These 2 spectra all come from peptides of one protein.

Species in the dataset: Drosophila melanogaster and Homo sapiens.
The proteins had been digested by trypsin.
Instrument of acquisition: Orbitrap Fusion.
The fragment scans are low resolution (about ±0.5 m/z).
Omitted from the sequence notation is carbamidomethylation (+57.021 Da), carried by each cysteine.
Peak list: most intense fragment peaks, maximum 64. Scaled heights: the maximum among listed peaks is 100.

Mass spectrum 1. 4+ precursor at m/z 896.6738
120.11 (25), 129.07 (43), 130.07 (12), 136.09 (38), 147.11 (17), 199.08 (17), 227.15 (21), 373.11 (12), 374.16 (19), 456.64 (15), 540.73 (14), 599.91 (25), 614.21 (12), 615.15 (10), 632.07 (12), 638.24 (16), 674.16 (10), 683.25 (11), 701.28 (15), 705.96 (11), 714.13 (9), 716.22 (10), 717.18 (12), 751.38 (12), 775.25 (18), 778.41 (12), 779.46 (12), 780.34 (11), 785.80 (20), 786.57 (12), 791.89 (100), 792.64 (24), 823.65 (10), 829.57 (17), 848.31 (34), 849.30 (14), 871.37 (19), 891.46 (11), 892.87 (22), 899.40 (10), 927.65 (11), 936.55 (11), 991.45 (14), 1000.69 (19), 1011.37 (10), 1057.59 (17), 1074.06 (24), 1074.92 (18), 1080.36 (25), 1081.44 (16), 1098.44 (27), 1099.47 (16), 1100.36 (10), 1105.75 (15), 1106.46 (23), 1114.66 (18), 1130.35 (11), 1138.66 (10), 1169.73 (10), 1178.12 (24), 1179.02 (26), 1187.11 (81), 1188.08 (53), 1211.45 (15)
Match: KNEELSFYSLPEFEEWKNDTANHHTYNIK, probability 0.99
Annotation:
y1 +K: 147.11
y3 +NI: 374.16
y5 +TY: 638.24
y6 +H: 775.25
y7^2 +H: 456.64
y10^2 +TAN: 599.91
y13^2 +KND: 778.41
y14^2 +W: 871.37
y16^2 +EE: 1000.69
y17^2 +F: 1074.06
y18^2 +E: 1138.66
y19^2 +P: 1187.11
y19^3: 791.89
y27^3: 1114.66
b5: 614.21
b6 +S: 701.28
b7 +F: 848.31
b8 +Y: 1011.37
b9 +S: 1098.44
b10 +L: 1211.45
y1-18: 129.07
b6-18: 683.25
b9-18 or y9-17: 1080.36
F immonium: 120.11
Y immonium: 136.09
b7 isotope: 849.30
b9 isotope: 1099.47

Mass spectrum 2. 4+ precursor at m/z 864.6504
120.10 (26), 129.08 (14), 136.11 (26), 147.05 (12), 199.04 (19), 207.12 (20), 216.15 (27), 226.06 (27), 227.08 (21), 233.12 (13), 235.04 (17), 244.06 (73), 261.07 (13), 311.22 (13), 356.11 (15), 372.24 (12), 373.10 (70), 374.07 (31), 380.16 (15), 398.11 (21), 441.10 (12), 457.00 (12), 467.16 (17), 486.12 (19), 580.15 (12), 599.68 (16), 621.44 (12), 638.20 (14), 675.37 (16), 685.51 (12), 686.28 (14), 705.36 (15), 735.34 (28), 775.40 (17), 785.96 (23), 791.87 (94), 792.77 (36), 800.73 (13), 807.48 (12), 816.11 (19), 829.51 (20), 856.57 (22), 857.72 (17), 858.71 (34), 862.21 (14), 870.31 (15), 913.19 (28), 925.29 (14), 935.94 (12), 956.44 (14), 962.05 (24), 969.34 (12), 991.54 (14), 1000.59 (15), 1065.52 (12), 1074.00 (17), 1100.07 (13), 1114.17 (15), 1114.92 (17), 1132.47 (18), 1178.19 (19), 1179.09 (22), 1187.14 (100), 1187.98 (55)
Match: NEELSFYSLPEFEEWKNDTANHHTYNIK, probability 0.99
Annotation:
y1 +K: 147.05
y5: 638.20
y6 +H: 775.40
y15^2: 935.94
y16^2 +E: 1000.59
y17^2 +F: 1074.00
y19^2 +PE: 1187.14
y19^3: 791.87
y20^3 +L: 829.51
y21^3 +S: 858.71
y23^3 +FY: 962.05
b2 +NE: 244.06
b3 +E: 373.10
b4 +L: 486.12
y1-18: 129.08
b2-18: 226.06
b3-17 or y3-18: 356.11
F immonium: 120.10
Y immonium: 136.11

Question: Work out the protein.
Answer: DNA topoisomerase 2 (Top2, P15348, Drosophila melanogaster).

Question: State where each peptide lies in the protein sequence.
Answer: KNEELSFYSLPEFEEWKNDTANHHTYNIK (563-591), NEELSFYSLPEFEEWKNDTANHHTYNIK (564-591).

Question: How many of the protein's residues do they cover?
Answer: The sequence coverage is 29 of 1447 residues, equal to 2%.